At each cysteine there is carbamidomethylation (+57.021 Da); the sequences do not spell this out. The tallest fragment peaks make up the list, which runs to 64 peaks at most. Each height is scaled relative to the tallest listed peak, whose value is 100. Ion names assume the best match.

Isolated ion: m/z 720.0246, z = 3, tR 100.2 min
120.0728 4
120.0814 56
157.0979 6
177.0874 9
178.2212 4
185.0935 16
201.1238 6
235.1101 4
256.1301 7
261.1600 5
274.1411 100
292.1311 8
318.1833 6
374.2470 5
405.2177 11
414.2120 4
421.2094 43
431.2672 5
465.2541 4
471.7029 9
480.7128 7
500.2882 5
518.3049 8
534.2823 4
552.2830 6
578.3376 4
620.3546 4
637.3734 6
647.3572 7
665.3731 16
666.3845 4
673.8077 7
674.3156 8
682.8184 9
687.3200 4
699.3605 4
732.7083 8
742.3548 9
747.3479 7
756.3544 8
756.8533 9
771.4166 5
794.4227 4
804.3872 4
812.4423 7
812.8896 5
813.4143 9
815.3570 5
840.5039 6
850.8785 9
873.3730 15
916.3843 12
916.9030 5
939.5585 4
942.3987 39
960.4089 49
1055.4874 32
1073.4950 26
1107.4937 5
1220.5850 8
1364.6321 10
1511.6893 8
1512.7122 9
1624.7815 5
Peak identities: 177.0874 (y2), 274.1411 (y3), 421.2094 (y4), 534.2823 (y5), 414.2120 (b3), 687.3200 (b6), 873.3730 (b8), 960.4089 (b9), 480.7128 (b9(2+)), 1073.4950 (b10), 1364.6321 (b13), 682.8184 (b13(2+)), 1511.6893 (b14), 756.3544 (b14(2+)), 1624.7815 (b15), 812.8896 (b15(2+)), 256.1301 (y3-H2O), 942.3987 (b9-H2O), 471.7029 (b9-H2O(2+)), 1055.4874 (b10-H2O), 673.8077 (b13-H2O(2+)), 747.3479 (b14-H2O(2+)), 157.0979 (internal PS-CO), 185.0935 (internal PS), 201.1238 (internal SI), 235.1101 (internal FS), 261.1600 (internal IF), 292.1311 (internal FSG), 318.1833 (internal GFL), 374.2470 (internal FLI), 405.2177 (internal IFSG), 431.2672 (internal GFLI), 120.0814 (imm. F), 674.3156 (b13-H2O(2+) isotope), 756.8533 (b14(2+) isotope)
Proposed peptide: IYHGSEADSIFSGFLIFPSA, probability 0.99
Modified residues: none; Elemental formula: C102H144N22O30; Calculated monoisotopic mass: 2157.0419 Da; Precursor mass error: +4.7 ppm; Bond coverage: 11 of 19; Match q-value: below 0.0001; Residues whose order the peaks leave open: I1-H3, G4-E6, A7-D8, F11-G13, S19-A20

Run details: For digestion, trypsin was used. Note that the data were acquired on Orbitrap Fusion Lumos with HCD fragmentation.